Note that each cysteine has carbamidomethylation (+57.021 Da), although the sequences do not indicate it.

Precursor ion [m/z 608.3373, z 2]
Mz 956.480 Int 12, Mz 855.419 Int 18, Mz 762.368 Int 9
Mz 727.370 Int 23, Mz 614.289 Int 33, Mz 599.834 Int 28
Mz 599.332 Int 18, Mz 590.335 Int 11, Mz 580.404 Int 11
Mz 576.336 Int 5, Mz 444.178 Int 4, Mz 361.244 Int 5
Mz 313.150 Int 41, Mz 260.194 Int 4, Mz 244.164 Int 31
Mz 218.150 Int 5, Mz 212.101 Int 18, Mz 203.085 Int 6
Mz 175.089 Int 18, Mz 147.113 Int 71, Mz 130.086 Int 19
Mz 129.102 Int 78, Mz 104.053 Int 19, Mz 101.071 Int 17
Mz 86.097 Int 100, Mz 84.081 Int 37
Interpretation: RDGDAVIQTLK
Certainty: 99%
Monoisotopic mass: 1214.6619 Da
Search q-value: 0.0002
Source protein: Thiamine triphosphatase (ygiF, Q88CJ4)
Protein positions: 61-71
Fragment assignments: [(147.113, "y1 +K"), (260.194, "y2 +L"), (361.244, "y3 +T"), (444.178, "b4"), (614.289, "b6 +AV"), (727.370, "b7 +I"), (855.419, "b8 +Q"), (956.480, "b9 +T"), (129.102, "y1-H2O"), (130.086, "y1-NH3"), (599.332, "precursor-H2O(2+)"), (599.834, "precursor-NH3(2+)"), (84.081, "imm(K-NH3)"), (86.097, "imm(L/I)"), (101.071, "imm(Q)")]

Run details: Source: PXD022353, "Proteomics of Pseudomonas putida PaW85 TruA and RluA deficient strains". Species of origin: Pseudomonas putida KT2440. Recorded for this sample: strain: PaW85 (KT2440 isogenic); material: whole cells; genotype: wild type; medium: M9 glucose + casamino acids; time: mid-log phase. Proteins were digested with trypsin. Instrument of acquisition: LTQ Orbitrap XL.